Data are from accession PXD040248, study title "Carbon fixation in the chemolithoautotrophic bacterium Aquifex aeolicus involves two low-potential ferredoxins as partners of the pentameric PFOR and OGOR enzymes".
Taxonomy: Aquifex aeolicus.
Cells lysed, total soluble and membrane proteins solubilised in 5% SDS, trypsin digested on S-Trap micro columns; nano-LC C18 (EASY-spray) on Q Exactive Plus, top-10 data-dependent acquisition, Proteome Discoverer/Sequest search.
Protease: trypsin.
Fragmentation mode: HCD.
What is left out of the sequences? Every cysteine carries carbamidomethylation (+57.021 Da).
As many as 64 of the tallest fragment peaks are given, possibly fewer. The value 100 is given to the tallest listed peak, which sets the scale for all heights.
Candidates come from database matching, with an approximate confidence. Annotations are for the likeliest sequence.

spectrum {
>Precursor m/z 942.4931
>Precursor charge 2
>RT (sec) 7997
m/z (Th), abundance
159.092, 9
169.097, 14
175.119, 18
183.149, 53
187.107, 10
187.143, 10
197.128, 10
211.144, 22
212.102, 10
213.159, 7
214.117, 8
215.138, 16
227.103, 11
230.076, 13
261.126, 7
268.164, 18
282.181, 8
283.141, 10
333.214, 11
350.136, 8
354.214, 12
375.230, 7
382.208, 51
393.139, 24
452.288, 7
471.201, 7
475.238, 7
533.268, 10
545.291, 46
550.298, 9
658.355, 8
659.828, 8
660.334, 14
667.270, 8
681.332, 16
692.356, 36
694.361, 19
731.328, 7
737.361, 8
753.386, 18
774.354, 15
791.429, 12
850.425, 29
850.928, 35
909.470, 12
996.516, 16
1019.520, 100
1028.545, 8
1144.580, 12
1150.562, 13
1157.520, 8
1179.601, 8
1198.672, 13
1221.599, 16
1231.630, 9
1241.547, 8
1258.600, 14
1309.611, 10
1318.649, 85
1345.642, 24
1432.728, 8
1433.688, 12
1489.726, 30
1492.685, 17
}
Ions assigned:
- 333.214: y3+ +SVK
- 545.291: y5+ +PD
- 692.356: y6+ +F
- 791.429: y7+ +V
- 1019.520: y9+ +PM
- 1150.562: y10+ +M
- 1221.599: y11+ +A
- 1318.649: y12+ +P
- 659.828: y12++
- 1489.726: y14+ +GN
- 850.425: y16++ +PI
- 282.181: b3+ +LAP
- 452.288: b5+ +IG
- 268.164: internal-PIG
- 283.141: internal-NPA
- 382.208: internal-PIGN
- 475.238: internal-PMVF
- 550.298: internal-PIGNPA
- 850.928: y16++ iso1
Top candidate: LAPIGNPAMPMVFPDSVK [firm]
Mods: none
Calculated monoisotopic mass: 1882.9685 Da
Error: +1.7 ppm
Explained intensity: 48%
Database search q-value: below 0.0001
Species: Aquifex aeolicus
Measured neutral mass: 1882.972 Da
Order not shown by the fragments: L1-A2, P10-M11, P14-D15, S16-K18